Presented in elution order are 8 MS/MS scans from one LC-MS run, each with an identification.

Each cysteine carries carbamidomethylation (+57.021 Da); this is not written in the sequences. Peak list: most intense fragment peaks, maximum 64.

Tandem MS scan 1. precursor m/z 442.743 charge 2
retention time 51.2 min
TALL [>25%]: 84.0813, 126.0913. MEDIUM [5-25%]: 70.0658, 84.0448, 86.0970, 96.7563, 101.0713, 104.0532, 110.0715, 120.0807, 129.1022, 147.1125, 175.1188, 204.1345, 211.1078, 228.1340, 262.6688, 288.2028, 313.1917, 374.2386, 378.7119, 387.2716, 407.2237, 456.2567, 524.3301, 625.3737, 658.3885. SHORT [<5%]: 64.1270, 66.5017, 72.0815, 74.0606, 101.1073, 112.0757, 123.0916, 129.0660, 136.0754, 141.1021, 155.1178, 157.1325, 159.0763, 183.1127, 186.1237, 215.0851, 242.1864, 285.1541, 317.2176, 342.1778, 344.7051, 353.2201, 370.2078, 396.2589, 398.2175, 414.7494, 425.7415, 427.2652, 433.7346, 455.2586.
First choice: AGMTHVLR
Probability: 99%
Other contenders: none found
Ions assigned: 104.05 (immonium M), 407.22 (y7^2), 86.10 (immonium L/I), 175.12 (y1), 387.27 (y3), 524.33 (y4), 262.67 (y4^2), 313.19 (y5^2), 101.07 (a2), 110.07 (immonium H), 288.20 (y2), 378.71 (y6^2), 625.37 (y5), 433.73 (parent-H2O^2), 398.22 (y7-H2O^2), 129.07 (b2), 74.06 (immonium T), 72.08 (immonium V)

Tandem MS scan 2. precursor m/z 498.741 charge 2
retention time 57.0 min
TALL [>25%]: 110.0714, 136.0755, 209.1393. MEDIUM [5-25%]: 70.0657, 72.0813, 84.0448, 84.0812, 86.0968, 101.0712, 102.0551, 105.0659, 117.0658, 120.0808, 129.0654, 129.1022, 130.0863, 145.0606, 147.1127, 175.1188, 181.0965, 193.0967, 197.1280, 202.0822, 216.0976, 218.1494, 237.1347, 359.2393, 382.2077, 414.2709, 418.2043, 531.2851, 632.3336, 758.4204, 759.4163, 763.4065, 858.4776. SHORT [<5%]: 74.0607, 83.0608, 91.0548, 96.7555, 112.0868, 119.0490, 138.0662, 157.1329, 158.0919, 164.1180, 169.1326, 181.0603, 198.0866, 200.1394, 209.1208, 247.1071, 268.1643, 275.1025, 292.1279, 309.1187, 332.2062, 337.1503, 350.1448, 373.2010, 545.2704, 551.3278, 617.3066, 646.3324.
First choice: SGGYTLQDR
Probability: 99%
Other contenders: none found
Ions assigned: 136.08 (immonium Y), 86.10 (immonium L/I), 632.33 (y5), 84.04 (immonium Q-NH3), 101.07 (immonium Q), 175.12 (y1), 531.29 (y4), 145.06 (b2), 418.20 (y3), 202.08 (b3), 117.07 (a2), 74.06 (immonium T), 112.09 (immonium R-NH3), 158.09 (y1-NH3)

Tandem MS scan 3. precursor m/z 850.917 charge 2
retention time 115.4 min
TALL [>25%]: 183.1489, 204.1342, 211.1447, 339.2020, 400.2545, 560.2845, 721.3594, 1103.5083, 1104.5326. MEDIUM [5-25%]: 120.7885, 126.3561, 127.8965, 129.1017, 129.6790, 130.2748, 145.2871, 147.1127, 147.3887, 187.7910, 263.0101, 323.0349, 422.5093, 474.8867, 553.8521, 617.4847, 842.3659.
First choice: SATPIQGSDANVCPVGK
Probability: 90%
Other contenders: none found
Ions assigned: 721.36 (y14^2), 400.25 (y4), 339.20 (PIQ internal), 204.13 (y2), 1103.51 (y11), 560.28 (y5), 129.10 (y1-H2O), 147.11 (y1)

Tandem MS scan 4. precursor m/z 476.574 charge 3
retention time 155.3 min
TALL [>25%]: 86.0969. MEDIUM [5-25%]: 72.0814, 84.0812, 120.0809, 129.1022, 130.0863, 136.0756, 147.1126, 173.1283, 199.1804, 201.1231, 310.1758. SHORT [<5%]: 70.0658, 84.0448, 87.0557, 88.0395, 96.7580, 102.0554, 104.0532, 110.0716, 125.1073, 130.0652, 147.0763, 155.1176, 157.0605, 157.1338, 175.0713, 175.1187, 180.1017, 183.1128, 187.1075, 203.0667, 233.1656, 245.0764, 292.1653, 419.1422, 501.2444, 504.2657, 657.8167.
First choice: LSSDEVKDMIYK
Probability: 90%
Other contenders: none found
Ions assigned: 86.10 (immonium L/I), 129.10 (y1-H2O), 84.08 (immonium K-NH3), 147.11 (y1), 136.08 (immonium Y), 130.09 (y1-NH3), 72.08 (immonium V), 201.12 (b2), 173.13 (a2), 310.18 (y2), 84.04 (immonium E-H2O), 88.04 (immonium D), 245.08 (DE internal), 203.07 (SD internal), 147.08 (y2-NH3^2), 102.06 (immonium E), 183.11 (b2-H2O), 157.06 (SS-H2O internal), 175.07 (SS internal), 657.82 (y11^2), 104.05 (immonium M), 292.17 (y2-H2O), 419.14 (SSDE internal), 504.27 (y8-H2O^2)

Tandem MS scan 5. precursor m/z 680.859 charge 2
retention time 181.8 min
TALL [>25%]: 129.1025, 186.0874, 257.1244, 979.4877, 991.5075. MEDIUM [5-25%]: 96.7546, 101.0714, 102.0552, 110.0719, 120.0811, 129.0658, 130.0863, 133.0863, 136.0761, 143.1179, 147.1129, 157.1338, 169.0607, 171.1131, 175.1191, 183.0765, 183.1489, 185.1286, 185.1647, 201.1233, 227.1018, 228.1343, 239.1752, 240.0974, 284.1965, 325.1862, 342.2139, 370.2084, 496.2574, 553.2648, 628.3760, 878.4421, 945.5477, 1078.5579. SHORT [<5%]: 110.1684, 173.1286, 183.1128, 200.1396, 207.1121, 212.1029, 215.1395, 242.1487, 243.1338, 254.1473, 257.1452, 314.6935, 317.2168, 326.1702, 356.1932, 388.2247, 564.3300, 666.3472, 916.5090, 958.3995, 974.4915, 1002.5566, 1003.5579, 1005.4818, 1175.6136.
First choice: GQAIPEVLNEYK
Probability: 99%
Other contenders: none found
Ions assigned: 257.12 (b3), 186.09 (b2), 991.51 (y8), 129.10 (y1-H2O), 169.06 (b2-NH3), 147.11 (y1), 102.06 (immonium E), 342.21 (a4), 101.07 (immonium Q), 228.13 (LN internal), 370.21 (b4), 157.13 (AI-CO internal), 136.08 (immonium Y), 227.10 (PE internal), 553.26 (y4), 240.10 (b3-NH3), 496.26 (y8^2), 130.09 (y1-NH3), 185.13 (AI internal), 326.17 (PEV internal), 200.14 (LN-CO internal), 974.49 (y8-NH3), 666.35 (y5)

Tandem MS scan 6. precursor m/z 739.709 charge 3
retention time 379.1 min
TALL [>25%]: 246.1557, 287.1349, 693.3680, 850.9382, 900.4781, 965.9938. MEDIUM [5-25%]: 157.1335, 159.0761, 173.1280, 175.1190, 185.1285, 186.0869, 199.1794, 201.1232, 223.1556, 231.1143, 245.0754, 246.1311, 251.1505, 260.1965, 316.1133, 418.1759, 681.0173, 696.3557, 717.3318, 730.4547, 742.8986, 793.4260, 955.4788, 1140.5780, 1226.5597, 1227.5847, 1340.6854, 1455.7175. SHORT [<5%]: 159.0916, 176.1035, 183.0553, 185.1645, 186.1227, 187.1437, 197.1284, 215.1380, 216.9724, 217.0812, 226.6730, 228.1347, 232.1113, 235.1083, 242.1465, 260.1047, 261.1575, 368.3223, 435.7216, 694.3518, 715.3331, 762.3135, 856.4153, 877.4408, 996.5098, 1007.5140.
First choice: TGQMVDTVAQTIINRPMDAR
Probability: 90%
Other contenders: none found
Ions assigned: 246.16 (y2), 900.48 (y16^2), 965.99 (y17^2), 287.13 (b3), 850.94 (y15^2), 693.37 (y12^2), 201.12 (TV internal), 793.43 (y14^2), 175.12 (y1), 418.18 (b4), 1455.72 (b14-NH3), 742.90 (y13^2), 159.08 (b2), 1340.69 (b13-H2O), 173.13 (TV-CO internal), 955.48 (y8-NH3), 231.11 (MV internal), 186.09 (GQ internal), 215.14 (TI internal), 197.13 (TI-H2O internal), 187.14 (TI-CO internal), 260.10 (QM internal), 217.08 (DT internal), 232.11 (QM-CO internal), 228.13 (IN internal)

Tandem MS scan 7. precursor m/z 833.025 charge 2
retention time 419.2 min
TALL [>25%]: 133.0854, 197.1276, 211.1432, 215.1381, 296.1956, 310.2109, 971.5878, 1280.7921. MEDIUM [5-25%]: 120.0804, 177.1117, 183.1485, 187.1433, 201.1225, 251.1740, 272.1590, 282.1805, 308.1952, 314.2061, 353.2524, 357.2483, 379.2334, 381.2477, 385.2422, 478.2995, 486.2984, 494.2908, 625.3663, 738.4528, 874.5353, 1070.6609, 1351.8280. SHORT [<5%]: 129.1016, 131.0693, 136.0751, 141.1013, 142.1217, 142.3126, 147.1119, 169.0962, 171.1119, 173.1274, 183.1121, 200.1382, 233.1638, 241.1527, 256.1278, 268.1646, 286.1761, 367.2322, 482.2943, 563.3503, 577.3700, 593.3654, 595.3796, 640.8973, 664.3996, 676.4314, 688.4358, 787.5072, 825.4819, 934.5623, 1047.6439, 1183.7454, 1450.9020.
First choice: ITVAPIVPPIAVFLSK
Probability: 99%
Other contenders: none found
Ions assigned: 971.59 (y9), 296.20 (b3-H2O), 1280.79 (y12), 211.14 (PI internal), 197.13 (b2-H2O), 310.21 (PIV internal), 215.14 (b2), 183.15 (PI-CO internal), 272.16 (TVA internal), 486.30 (y9^2), 314.21 (b3), 1070.66 (y10), 385.24 (b4), 187.14 (a2), 357.25 (a4), 381.25 (VAPI internal), 282.18 (API internal), 201.12 (TV internal), 478.30 (PPIAV internal), 120.08 (immonium F), 625.37 (PPIAVF internal), 308.20 (PPI internal), 874.54 (y8), 1351.83 (y13), 494.29 (y4), 379.23 (PPIA internal), 268.16 (VAP internal), 640.90 (y12^2), 577.37 (b6-H2O), 367.23 (b4-H2O), 173.13 (TV-CO internal), 664.40 (y6), 1183.75 (y11), 593.37 (y5), 595.38 (b6), 129.10 (y1-H2O), 169.10 (AP internal), 183.11 (TV-H2O internal), 147.11 (y1), 482.29 (b5), 1450.90 (y14), 171.11 (VA internal), 141.10 (AP-CO internal)

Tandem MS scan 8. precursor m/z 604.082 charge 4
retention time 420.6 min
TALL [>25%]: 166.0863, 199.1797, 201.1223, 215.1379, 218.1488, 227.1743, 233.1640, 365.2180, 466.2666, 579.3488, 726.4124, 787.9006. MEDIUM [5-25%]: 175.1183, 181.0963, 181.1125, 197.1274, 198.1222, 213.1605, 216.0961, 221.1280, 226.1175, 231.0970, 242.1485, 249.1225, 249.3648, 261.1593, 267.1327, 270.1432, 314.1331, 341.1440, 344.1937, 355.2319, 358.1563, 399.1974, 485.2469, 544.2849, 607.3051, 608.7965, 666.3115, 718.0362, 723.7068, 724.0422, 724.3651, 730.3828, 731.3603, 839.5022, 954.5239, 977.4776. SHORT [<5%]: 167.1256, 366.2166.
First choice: LLQSQDKFKELEDLFLTFAK
Probability: 90%
Other contenders: none found
Ions assigned: 199.18 (a2), 466.27 (y4), 579.35 (y5), 726.41 (y6), 365.22 (y3), 227.17 (b2), 787.90 (b13^2), 218.15 (y2), 233.16 (LF-CO internal), 215.14 (LT internal), 201.12 (y2-NH3), 221.13 (TF-CO internal), 197.13 (LT-H2O internal), 261.16 (LF internal), 249.12 (TF internal), 954.52 (y8), 242.15 (LQ internal), 355.23 (b3), 839.50 (y7), 216.10 (QS internal), 730.38 (b12^2), 358.16 (LED internal)

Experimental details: The sample is from Trichoplax sp. H2. Recorded for this sample: material: whole animals. The protein sample was treated with trypsin for digestion. Mass spectrometer Q Exactive, fragmentation HCD.